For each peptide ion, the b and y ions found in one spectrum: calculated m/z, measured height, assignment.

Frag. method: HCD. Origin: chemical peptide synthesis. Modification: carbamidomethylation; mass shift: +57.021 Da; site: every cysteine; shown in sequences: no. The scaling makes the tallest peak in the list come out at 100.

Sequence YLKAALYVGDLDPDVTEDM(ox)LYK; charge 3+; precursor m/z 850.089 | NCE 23
147.113 6 y1+
277.155 6 b2+
310.176 4 y2+
461.773 3 b8++
476.287 3 b4+
547.324 9 b5+
547.798 14 b10++
570.296 3 y4+
604.340 1 b11++
613.784 100 y10++
660.408 14 b6+
661.853 22 b12++
671.298 14 y11++
685.323 6 y5+
710.380 1 b13++
767.893 3 b14++
813.864 3 y14++
814.365 12 y6+
817.427 3 b15++
823.471 23 b7+
915.413 38 y7+
922.540 23 b8+
944.930 3 y16++
1014.481 9 y8+
1094.588 16 b10+
1129.508 9 y9+
1201.577 3 b21++
1207.672 10 b11+
1226.561 65 y10+
1322.699 36 b12+
1341.588 17 y11+
1626.720 3 y14+

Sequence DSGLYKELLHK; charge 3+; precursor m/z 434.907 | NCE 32
147.113 45 y1+
199.132 3 y3++
203.066 46 b2+
255.674 6 y4++
260.088 15 b3+
284.172 84 y2+
373.172 7 b4+
384.242 22 y6++
397.256 41 y3+
465.774 81 y7++
510.340 33 y4+
522.316 23 y8++
536.235 3 b5+
550.827 100 y9++
578.803 1 b10++
594.343 35 y10++
639.382 74 y5+
767.477 47 y6+
793.373 7 b7+
906.457 2 b8+
930.541 30 y7+

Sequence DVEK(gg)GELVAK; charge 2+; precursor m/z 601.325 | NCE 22
147.113 15 y1+
215.103 31 b2+
218.150 38 y2+
317.218 13 y3+
344.145 15 b3+
429.756 10 y7++
430.302 10 y4+
494.277 100 y8++
543.811 31 y9++
559.345 5 y5+
586.283 36 b4+
616.366 88 y6+
643.305 2 b5+
772.347 6 b6+
858.504 35 y7+
885.431 8 b7+
984.500 22 b8+
987.547 32 y8+
1055.537 13 b9+

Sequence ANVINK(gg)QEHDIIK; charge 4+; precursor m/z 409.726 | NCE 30
147.113 100 y1+
186.087 83 b2+
260.197 33 y2+
285.156 21 b3+
313.187 9 y5++
373.281 10 y3+
441.738 8 y7++
488.308 20 y4+
562.807 55 y8++
619.828 75 y9++
625.367 19 y5+
676.370 40 y10++
754.421 24 b6+
882.479 19 b7+

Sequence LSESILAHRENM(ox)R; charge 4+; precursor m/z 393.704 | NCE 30
175.119 11 y1+
201.123 17 b2+
330.166 2 b3+
348.179 4 y8+++
361.174 4 y5++
417.198 4 b4+
429.704 20 y6++
465.222 61 y7++
521.764 80 y8++
578.306 24 y9++
621.822 100 y10++
686.344 11 y11++

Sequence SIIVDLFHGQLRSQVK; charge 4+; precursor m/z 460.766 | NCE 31
147.113 8 y1+
201.123 27 b2+
246.181 2 y2+
314.207 2 b3+
351.537 3 y9+++
400.560 2 y10+++
413.276 2 b4+
438.254 5 y11+++
458.272 10 y8++
461.272 10 y4+
476.597 12 y12+++
509.619 15 y13+++
526.802 44 y9++
528.303 2 b5+
547.314 6 y14+++
600.336 34 y10++
617.373 4 y5+
656.878 25 y11++
714.391 100 y12++
730.457 4 y6+
763.926 36 y13++
858.516 2 y7+
915.537 18 y8+
1052.596 6 y9+
1199.664 1 y10+

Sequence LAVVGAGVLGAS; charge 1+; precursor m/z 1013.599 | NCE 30
177.087 3 y2+
185.128 15 b2+
284.197 34 b3+
347.193 17 y4+
383.265 14 b4+
440.287 14 b5+
503.282 4 y6+
511.324 22 b6+
568.345 100 b7+
574.320 5 y7+
631.341 9 y8+
667.414 55 b8+
730.409 9 y9+
780.498 10 b9+
837.519 5 b10+

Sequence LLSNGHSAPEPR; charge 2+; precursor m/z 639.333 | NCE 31
175.119 17 y1+
227.175 16 b2+
272.172 100 y2+
314.207 3 b3+
397.201 12 y7++
401.214 2 y3+
425.712 7 y8++
482.733 12 y9++
485.272 2 b5+
498.267 30 y4+
526.249 49 y10++
569.304 21 y5+
582.791 22 y11++
622.331 11 b6+
656.336 49 y6+
709.363 8 b7+
780.400 10 b8+
793.395 16 y7+
850.417 18 y8+
964.460 10 y9+
1006.495 17 b10+
1051.492 36 y10+
1164.576 2 y11+

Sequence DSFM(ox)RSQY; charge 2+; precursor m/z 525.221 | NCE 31
182.081 100 y1+
203.066 35 b2+
310.140 8 y2+
327.139 3 b5++
350.135 8 b3+
370.655 6 b6++
397.172 3 y3+
424.192 29 y6++
434.685 3 b7++
467.708 3 y7++
497.170 3 b4+
553.273 35 y4+
653.271 13 b5+
700.308 58 y5+
740.303 18 b6+
847.377 33 y6+
868.362 36 b7+

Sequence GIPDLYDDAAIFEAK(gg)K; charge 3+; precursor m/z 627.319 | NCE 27
147.113 5 y1+
171.113 14 b2+
368.703 23 y5++
383.193 1 b4+
389.251 9 y2+
425.245 11 y6++
460.288 29 y3+
460.764 3 y7++
496.277 2 b5+
589.330 43 y4+
611.309 1 y10++
692.841 3 y11++
736.399 100 y5+
749.383 3 y12++
806.896 2 y13++
849.483 22 y6+
855.423 49 y14++
920.520 10 y7+
991.557 4 y8+
1031.468 2 b10+
1106.584 3 y9+
1221.611 5 y10+
1384.674 3 y11+

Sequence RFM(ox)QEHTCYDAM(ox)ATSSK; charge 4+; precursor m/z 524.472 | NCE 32
147.113 21 y1+
211.616 1 y4++
234.145 12 y2+
247.134 1 y5++
304.177 2 b2+
320.652 6 y6++
321.177 20 y3+
356.171 5 y7++
422.225 29 y4+
423.190 5 b6++
451.212 4 b3+
462.185 1 b10+++
473.714 10 b7++
493.262 55 y5+
553.729 52 b8++
621.248 5 b15+++
635.261 14 b9++
640.297 17 y6+
692.774 100 b10++
694.284 8 y12++
711.334 5 y7+
728.293 49 b11++
801.810 5 b12++
826.361 1 y8+
845.372 5 b6+
946.420 3 b7+

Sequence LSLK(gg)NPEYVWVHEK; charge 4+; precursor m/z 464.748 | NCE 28
147.113 11 y1+
201.123 27 b2+
207.111 4 y3++
256.645 3 y4++
276.155 9 y2+
278.676 4 b4++
335.698 4 b5++
349.685 12 y5++
396.201 100 y9+++
399.219 12 y6++
413.214 40 y3+
480.751 22 y7++
512.283 36 y4+
545.272 7 y8++
552.623 3 y12+++
556.345 17 b4+
581.634 3 y13+++
593.798 58 y9++
650.820 4 y10++
670.388 20 b5+
698.362 80 y5+
771.889 5 y11++
797.430 26 y6+
896.484 2 b7+
960.494 28 y7+
1089.536 7 y8+
1186.589 5 y9+